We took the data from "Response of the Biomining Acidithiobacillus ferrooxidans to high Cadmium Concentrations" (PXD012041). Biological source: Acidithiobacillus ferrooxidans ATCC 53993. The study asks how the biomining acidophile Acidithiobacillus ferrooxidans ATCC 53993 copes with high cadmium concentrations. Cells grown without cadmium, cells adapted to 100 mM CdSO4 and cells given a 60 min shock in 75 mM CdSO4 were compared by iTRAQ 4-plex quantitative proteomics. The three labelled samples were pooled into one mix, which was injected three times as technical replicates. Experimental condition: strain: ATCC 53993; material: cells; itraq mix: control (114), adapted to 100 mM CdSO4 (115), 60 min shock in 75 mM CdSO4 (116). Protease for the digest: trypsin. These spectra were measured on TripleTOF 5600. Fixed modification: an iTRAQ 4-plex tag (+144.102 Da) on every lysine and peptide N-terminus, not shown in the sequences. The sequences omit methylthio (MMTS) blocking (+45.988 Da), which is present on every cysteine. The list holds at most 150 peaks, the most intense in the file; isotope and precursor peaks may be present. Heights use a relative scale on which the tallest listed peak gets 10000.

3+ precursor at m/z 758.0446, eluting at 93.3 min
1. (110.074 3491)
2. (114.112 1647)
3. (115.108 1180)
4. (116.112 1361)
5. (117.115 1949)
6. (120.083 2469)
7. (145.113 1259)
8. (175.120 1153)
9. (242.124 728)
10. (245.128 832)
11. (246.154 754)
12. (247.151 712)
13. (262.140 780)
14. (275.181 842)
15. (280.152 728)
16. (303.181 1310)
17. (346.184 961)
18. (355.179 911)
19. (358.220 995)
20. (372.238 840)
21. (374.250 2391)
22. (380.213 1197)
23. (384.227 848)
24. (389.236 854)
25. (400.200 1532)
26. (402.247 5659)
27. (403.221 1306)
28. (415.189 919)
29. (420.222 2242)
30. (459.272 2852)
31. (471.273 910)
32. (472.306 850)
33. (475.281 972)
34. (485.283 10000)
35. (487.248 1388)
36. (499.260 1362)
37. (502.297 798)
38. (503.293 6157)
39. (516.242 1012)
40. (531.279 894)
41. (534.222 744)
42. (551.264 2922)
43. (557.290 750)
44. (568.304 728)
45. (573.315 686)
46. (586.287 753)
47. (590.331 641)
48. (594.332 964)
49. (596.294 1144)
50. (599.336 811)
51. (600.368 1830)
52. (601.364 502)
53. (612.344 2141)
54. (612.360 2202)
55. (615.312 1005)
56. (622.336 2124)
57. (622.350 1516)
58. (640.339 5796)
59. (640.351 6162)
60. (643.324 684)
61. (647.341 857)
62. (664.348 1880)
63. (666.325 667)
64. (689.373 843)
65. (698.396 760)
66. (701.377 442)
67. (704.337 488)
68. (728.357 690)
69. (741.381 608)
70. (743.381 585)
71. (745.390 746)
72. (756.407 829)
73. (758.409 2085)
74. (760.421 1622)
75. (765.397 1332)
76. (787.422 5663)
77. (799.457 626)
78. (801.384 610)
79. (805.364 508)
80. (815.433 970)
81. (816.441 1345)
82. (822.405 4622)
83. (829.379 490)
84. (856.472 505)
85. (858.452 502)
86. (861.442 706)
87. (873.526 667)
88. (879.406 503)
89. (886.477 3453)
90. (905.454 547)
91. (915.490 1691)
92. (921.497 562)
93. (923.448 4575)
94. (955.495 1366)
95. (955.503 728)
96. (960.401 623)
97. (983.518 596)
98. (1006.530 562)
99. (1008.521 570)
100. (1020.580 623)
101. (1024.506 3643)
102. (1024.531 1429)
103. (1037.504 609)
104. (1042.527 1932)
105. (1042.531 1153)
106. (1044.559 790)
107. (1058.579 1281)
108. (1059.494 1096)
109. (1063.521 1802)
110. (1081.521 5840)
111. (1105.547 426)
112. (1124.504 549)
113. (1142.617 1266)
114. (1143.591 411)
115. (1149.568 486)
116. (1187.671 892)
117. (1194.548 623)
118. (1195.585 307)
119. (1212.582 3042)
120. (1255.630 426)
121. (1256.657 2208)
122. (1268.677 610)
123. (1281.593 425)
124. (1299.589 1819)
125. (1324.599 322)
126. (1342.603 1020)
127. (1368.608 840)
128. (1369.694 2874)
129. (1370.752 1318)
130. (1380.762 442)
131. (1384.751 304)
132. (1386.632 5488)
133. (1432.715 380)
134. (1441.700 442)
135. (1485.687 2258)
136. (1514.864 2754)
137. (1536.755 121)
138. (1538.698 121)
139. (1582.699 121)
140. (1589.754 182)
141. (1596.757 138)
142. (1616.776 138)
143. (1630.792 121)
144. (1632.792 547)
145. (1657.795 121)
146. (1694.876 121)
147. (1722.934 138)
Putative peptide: GTVTHFVSSMGTTGTIMGTSR
Estimated confidence: 0.99
Elemental formula: C92[13C]3H158N27[15N]O32S2 | Precursor error: +0.5 ppm | Bond coverage: 17 of 20 | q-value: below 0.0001 | From protein: Cysteine synthase (cysM, A0A2W1K267) | Position in protein: 164-184 | Organism: Acidithiobacillus ferrooxidans | Measured neutral mass: 2271.112 Da | Residues whose order the peaks leave open: G1-T2, G18-S20
Explained peaks: imm(H) = 110.074 | reporter ion = 114.112 | reporter ion = 115.108 | reporter ion = 116.112 | reporter ion = 117.115 | imm(F) = 120.083 | y1 = 175.120 | y2-NH3 = 245.128 | a2 = 275.181 | b2 = 303.181 | a3 = 374.250 | b3 = 402.247 | y4 = 420.222 | b4-H2O = 485.283 | b4 = 503.293 | y5 = 551.264 | b10²⁺ = 596.294 | a5 = 612.360 | b5-H2O = 622.350 | b5 = 640.351 | y6 = 664.348 | b12-H2O²⁺ = 666.325 | y7 = 765.397 | b6 = 787.422 | y8 = 822.405 | b16²⁺ = 861.442 | b7 = 886.477 | y9-H2O = 905.454 | y9 = 923.448 | b8-H2O = 955.503 | y10 = 1024.506 | b9-H2O = 1042.531 | y11-H2O = 1063.521 | y11 = 1081.521 | y12-H2O = 1194.548 | y12 = 1212.582 | y13-H2O = 1281.593 | y13 = 1299.589 | y14-H2O = 1368.608 | y14 = 1386.632 | b13-H2O = 1432.715 | y15 = 1485.687 | y16 = 1632.792